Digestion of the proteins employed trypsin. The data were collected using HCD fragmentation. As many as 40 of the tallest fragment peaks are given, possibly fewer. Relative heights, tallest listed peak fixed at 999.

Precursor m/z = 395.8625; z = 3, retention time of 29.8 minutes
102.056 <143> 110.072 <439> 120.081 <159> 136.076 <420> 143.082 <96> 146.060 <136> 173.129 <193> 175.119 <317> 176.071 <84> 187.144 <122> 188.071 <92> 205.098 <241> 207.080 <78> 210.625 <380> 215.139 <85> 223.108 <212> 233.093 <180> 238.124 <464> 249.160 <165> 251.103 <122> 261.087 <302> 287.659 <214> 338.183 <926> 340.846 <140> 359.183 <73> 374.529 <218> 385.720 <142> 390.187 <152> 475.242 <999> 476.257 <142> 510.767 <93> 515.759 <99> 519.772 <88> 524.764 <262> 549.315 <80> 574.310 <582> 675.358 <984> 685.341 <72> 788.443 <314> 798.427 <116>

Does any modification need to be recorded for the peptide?
Yes, it is modified: oxidation on M1.

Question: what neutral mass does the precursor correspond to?
1184.566 Da, where the mass equals 3 times (m/z − 1.00728).

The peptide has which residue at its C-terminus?
R, arginine.

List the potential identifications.
M[+15.9949]SYLTVHYR
Reliability: very strong
Not ruled out: none found

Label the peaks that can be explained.
immonium H (110.07), immonium Y (136.08), y1 (175.12), int(LT-28) (187.14), a2 (207.08), int(LT) (215.14), int(SY-28) (223.11), int(SY-18) (233.09), y3^2+ (238.12), int(SY) (251.10), y4^2+ (287.66), y2 (338.18), p-64^3+ (374.53), y6-18^2+ (385.72), p-17^3+ (390.19), y3 (475.24), y7^2+ (476.26), y8-18^2+ (510.77), y8^2+ (519.77), y4 (574.31), y5 (675.36), y6 (788.44)